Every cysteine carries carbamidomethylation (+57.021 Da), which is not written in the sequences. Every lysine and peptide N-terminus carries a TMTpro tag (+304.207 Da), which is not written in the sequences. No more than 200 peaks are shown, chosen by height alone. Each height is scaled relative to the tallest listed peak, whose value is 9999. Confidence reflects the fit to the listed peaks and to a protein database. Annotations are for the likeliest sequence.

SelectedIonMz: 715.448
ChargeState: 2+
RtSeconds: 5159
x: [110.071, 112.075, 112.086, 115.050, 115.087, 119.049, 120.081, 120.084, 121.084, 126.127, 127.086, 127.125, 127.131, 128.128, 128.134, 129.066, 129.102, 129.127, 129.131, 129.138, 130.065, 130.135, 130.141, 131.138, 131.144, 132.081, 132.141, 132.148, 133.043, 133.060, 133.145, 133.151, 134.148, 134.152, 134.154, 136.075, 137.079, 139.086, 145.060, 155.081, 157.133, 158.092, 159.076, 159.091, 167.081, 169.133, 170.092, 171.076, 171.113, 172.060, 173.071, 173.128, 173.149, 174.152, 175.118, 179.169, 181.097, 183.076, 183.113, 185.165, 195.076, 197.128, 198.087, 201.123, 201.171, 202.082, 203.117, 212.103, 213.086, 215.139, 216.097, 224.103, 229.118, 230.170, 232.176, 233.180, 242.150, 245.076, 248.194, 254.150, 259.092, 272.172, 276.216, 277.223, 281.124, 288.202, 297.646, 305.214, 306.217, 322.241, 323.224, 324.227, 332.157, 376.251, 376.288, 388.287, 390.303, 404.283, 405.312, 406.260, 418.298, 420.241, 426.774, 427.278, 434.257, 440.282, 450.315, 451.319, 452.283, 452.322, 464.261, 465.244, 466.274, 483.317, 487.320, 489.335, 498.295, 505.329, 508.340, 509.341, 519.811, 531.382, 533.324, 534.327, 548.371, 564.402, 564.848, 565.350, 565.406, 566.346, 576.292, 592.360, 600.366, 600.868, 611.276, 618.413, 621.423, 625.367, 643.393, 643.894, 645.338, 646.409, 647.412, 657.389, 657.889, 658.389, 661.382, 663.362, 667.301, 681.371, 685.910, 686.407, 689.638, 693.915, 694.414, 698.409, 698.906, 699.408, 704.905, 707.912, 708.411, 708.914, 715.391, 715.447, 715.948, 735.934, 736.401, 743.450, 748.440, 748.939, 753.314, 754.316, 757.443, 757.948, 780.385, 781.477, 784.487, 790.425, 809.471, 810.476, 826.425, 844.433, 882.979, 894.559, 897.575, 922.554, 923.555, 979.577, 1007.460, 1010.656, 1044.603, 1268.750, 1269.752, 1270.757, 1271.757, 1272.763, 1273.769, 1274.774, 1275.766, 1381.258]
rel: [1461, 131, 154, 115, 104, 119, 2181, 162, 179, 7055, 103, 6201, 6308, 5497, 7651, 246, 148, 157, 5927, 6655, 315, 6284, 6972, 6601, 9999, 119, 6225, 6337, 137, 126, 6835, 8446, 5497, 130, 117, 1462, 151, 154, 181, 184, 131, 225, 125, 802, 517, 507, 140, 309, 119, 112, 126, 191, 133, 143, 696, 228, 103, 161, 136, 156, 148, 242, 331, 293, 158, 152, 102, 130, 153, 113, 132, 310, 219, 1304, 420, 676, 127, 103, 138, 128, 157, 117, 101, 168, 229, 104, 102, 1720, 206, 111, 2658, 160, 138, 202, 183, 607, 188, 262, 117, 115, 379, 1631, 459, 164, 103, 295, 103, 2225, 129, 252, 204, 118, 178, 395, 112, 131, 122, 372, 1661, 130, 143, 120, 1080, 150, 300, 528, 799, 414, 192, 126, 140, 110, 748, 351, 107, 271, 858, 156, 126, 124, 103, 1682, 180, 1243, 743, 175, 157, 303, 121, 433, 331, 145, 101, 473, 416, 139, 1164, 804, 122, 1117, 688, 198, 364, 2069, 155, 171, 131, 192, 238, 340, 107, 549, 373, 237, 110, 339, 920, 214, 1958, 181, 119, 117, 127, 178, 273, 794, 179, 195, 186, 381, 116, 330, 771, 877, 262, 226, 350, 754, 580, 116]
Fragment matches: 451.319 = y1 +K, 508.340 = y2 +G, 621.423 = y3 +I, 784.487 = y4 +Y, 897.575 = y5 +L, 1010.656 = y6 +L, 420.241 = b1 +D, 533.324 = b2 +L, 646.409 = b3 +L, 809.471 = b4 +Y, 922.554 = b5 +I, 979.577 = b6 +G, 505.329 = a2, 618.413 = a3, 781.477 = a4, 894.559 = a5, 715.447 = p(2+), 136.075 = immonium Y, 305.214 = intact tag, 126.127 = tag reporter, 127.125 = tag reporter, 127.131 = tag reporter, 128.128 = tag reporter, 128.134 = tag reporter, 129.127 = tag reporter, 129.131 = tag reporter, 129.138 = tag reporter, 130.135 = tag reporter, 130.141 = tag reporter, 131.138 = tag reporter, 131.144 = tag reporter, 132.141 = tag reporter, 132.148 = tag reporter, 133.145 = tag reporter, 133.151 = tag reporter, 134.148 = tag reporter, 134.152 = tag reporter, 134.154 = tag reporter, 137.079 = immonium Y M+1, 306.217 = intact tag M+1, 452.322 = y1 M+1, 509.341 = y2 M+1, 534.327 = b2 M+1, 647.412 = b3 M+1, 715.948 = p(2+) M+1, 810.476 = b4 M+1, 923.555 = b5 M+1
Ranking: {"DLLYIGK": 0.99}
Mods: only the fixed ones | Calculated monoisotopic mass: 1428.8837 Da | Explained intensity: 74% | Backbone bonds with an ion: 6 of 6 | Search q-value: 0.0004 | Protein match: Complement factor B (CFB, P00751) | Residues: 407-413 | Measured neutral mass: 1428.881 Da | Order taken from the database: none

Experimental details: The sample was sourced from Homo sapiens. Protease: trypsin. The mass spectrometer used was Orbitrap Exploris 480, with HCD as the fragmentation method.